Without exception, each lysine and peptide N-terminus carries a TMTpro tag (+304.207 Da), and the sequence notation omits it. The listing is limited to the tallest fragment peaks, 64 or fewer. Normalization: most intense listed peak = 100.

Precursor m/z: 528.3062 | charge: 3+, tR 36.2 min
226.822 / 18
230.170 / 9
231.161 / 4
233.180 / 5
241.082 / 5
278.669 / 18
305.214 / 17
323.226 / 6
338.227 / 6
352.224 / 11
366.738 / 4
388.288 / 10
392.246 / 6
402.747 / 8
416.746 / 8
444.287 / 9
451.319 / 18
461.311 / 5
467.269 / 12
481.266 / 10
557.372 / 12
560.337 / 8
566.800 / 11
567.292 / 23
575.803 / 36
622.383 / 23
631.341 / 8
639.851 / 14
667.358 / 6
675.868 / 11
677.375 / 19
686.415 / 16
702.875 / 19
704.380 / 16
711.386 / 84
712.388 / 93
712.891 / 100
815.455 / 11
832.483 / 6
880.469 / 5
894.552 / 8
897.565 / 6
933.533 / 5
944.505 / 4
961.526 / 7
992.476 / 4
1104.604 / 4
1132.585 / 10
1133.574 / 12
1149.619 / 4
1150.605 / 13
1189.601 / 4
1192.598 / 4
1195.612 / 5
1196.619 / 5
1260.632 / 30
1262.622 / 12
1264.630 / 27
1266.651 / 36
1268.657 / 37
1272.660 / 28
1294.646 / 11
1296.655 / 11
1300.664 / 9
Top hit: RLEEEGNK - 99%
Chemical formula: C55[13C]14H117N15[15N]4O22; Theoretical neutral mass: 1581.8972 Da; Precursor mass error: -0.2 ppm; Share of listed intensity explained: 19%; Backbone bonds with an ion: 5 of 7; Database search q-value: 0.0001; Neutral mass: 1581.897 Da; Order not shown by the fragments: L2-E3, G6-N7
Ion assignments:
- b1(2+), 231.161
- whole tag, 305.214
- b3(2+), 352.224
- b4(2+), 416.746
- y1, 451.319
- b1, 461.311
- b5(2+), 481.266
- b2-NH3, 557.372
- b7(2+), 566.800
- y3, 622.383
- b3-NH3, 686.415
- b4-NH3, 815.455
- b4, 832.483
- y5, 880.469
- a5, 933.533
- b5-NH3, 944.505
- b5, 961.526
- y6-NH3, 992.476
- b7, 1132.585

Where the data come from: Digestion of the proteins employed trypsin. The instrument in this experiment was Orbitrap Fusion Lumos.